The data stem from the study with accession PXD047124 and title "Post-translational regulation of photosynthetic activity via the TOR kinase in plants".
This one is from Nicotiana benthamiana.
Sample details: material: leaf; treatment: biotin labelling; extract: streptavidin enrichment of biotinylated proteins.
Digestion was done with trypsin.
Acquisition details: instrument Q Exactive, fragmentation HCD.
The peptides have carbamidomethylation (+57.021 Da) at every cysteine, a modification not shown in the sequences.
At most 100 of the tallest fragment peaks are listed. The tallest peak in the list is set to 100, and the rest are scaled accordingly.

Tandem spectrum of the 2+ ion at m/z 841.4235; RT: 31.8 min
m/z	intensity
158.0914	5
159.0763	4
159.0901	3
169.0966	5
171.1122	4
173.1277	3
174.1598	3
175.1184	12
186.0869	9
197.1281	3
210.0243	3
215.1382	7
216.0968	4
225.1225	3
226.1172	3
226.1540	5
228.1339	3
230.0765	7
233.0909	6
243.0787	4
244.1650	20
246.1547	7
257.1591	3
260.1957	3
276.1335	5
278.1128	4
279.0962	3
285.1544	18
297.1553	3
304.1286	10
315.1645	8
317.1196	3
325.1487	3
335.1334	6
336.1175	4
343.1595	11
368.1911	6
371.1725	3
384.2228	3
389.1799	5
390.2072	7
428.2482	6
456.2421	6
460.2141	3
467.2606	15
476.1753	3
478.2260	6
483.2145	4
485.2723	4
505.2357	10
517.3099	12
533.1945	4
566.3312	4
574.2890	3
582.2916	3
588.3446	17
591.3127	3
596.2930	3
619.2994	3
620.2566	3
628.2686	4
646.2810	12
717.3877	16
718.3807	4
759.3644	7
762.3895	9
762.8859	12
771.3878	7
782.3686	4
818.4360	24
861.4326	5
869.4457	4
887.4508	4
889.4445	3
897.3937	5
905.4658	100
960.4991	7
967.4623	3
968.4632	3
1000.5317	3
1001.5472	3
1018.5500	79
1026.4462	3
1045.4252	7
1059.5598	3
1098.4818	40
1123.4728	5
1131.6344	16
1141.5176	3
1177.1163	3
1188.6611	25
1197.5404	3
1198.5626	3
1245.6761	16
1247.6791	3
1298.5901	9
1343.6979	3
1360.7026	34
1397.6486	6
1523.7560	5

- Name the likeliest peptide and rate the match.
  1. GTYN[Deamidated]GGLLSTEAGTIAR (98%)

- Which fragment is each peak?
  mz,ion
905.4658,y9
1018.5500,y10
1360.7026,y14
1188.6611,y12
818.4360,y8
588.3446,y6
1245.6761,y13
717.3877,y7
1131.6344,y11
762.8859,y15^2 13C
175.1184,y1
517.3099,y5
646.2810,b7-18
343.1595,int(N[Deamidated]GGL)
304.1286,b3-18
762.3895,y15^2
230.0765,int(N[Deamidated]GG)
246.1547,y2
759.3644,b8-18
215.1382,int(TI)
158.0914,y1-17
1523.7560,y15
336.1175,int(YN[Deamidated]G)
887.4508,y9-18
533.1945,b6-18
171.1122,int(GL)
159.0763,b2
197.1281,int(TI-18)
279.0962,int(YN[Deamidated])
476.1753,b5-18
1000.5317,y10-18
228.1339,int(GGL)

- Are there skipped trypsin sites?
  No, none.